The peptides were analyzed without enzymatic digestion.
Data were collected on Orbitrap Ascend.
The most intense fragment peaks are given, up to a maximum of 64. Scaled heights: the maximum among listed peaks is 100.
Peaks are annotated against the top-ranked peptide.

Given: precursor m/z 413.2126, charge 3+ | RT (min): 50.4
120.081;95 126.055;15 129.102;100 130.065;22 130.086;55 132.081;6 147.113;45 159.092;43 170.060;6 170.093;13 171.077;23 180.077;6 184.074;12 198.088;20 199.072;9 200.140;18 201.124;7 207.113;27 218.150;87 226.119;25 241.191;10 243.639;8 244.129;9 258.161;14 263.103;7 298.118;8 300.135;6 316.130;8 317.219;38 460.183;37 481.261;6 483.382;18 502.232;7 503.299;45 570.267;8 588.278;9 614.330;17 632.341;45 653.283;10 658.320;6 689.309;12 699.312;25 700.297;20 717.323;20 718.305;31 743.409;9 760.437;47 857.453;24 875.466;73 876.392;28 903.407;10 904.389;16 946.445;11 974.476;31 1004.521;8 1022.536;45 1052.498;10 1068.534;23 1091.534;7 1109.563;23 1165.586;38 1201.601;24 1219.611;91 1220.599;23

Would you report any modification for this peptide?
Negative.

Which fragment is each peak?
{"y1 +K": 147.11, "y2 +A": 218.15, "y3 +V": 317.22, "y4 +W": 503.30, "y5 +E": 632.34, "y6 +K": 760.44, "y7 +D": 875.47, "y8 +F": 1022.54, "y9 +S": 1109.56, "y1-H2O": 129.10, "y1-NH3": 130.09, "y2-H2O": 200.14, "y2-NH3": 201.12, "y4-NH3++": 243.64, "y5-H2O": 614.33, "y6-NH3": 743.41, "y7-H2O": 857.45, "y8-H2O": 1004.52, "b2-H2O": 198.09, "b2-NH3": 199.07, "b4-H2O": 460.18, "b5-H2O": 588.28, "b6-H2O": 717.32, "b6-NH3": 718.31, "b7-H2O": 903.41, "b7-NH3": 904.39, "b8-NH3++": 502.23, "internal DK": 244.13, "internal FD": 263.10, "internal EW-H2O": 298.12, "internal EW": 316.13, "F immonium": 120.08, "W immonium": 159.09}

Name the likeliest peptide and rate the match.
QSFDKEWVAK
Confidence in the match: 0.99

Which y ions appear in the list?
y1, y2, y3, y4, y5, y6, y7, y8 and y9.

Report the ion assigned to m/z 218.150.
The peak at m/z 218.150 is the ion y2, which here means the last 2 residues (AK), charge 1+.

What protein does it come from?
Cytochrome c oxidase subunit 4 isoform 1, mitochondrial (COX4I1, P13073), residues 131 to 140.